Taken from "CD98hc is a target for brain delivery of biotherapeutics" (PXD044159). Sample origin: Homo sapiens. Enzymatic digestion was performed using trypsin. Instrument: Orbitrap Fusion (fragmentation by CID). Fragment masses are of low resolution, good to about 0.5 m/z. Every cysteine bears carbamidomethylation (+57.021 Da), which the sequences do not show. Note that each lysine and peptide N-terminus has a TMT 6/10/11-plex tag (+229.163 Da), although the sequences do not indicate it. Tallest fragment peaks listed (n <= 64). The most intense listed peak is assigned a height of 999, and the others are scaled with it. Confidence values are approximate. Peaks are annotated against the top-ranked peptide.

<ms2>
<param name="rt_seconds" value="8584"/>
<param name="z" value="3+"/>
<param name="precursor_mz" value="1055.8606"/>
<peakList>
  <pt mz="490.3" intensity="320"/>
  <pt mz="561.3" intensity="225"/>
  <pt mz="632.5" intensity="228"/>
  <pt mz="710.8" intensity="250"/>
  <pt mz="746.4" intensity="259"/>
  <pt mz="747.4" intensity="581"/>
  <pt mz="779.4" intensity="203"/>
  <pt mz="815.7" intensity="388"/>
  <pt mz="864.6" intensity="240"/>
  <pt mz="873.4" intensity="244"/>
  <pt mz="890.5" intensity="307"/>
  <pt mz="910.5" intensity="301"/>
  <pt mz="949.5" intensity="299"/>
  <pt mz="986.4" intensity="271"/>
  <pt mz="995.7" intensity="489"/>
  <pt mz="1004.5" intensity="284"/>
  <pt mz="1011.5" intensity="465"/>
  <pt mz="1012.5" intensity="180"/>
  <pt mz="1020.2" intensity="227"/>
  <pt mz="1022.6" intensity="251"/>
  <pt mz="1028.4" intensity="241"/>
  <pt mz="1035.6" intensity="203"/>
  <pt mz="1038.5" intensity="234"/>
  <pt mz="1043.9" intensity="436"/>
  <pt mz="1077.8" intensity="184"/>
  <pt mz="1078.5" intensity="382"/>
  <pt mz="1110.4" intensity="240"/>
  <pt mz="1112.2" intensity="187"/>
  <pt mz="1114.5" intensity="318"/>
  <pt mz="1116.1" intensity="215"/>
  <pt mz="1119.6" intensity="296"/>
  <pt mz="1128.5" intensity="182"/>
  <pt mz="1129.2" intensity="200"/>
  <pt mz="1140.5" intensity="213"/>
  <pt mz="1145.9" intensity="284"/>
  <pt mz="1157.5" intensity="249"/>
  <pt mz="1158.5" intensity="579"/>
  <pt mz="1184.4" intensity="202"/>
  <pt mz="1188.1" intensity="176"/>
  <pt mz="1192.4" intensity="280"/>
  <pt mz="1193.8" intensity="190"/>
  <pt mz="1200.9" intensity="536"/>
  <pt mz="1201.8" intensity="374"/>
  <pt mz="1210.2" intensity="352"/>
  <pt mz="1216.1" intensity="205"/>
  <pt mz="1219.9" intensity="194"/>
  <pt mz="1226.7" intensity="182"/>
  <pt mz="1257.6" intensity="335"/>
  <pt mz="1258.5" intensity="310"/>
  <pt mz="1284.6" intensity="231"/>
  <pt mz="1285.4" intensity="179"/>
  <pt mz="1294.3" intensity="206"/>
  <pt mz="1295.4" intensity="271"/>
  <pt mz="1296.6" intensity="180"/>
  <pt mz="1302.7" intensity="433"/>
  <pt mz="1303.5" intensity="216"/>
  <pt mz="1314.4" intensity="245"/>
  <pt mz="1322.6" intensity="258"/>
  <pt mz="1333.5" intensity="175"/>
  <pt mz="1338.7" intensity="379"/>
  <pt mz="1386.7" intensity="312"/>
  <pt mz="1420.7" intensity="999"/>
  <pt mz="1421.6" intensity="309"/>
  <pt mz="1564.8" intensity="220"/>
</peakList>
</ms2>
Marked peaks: 490.3 -> y2, 561.3 -> y3, 632.5 -> y4, 747.4 -> y5, 910.5 -> y6, 1011.5 -> y7, 1158.5 -> y8, 1257.6 -> y9, 1386.7 -> y10, 873.4 -> y14^2+, 779.4 -> b5, 949.5 -> b7, 1420.7 -> b11, 1564.8 -> b13, 890.5 -> b15^2+, 1004.5 -> b17^2+, 1128.5 -> b19^2+, 1210.2 -> b20^2+, 1338.7 -> b23^2+, 1035.6 -> y17-H2O^2+, 995.7 -> b17-H2O^2+, 1119.6 -> b19-H2O^2+, 1078.5 -> b8 or b18^2+, 1012.5 -> y7 isotope, 1258.5 -> y9 isotope, 1421.6 -> b11 isotope
Candidates, best first: {"GTYEVGLEDNIGSNTEVFTYN[+0.9840]AANK": "confident"}
Chemical formula: C133[13C]8H215N31[15N]2O49
Calculated mass: 3164.5555 Da
Matched intensity: 48%
Bonds covered: 13 of 24
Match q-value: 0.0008
Observed mass: 3164.560 Da
Stretches of unproven order: G1-V5, G6-L7, E8-I11, G12-S13, N14-T15, N24-K25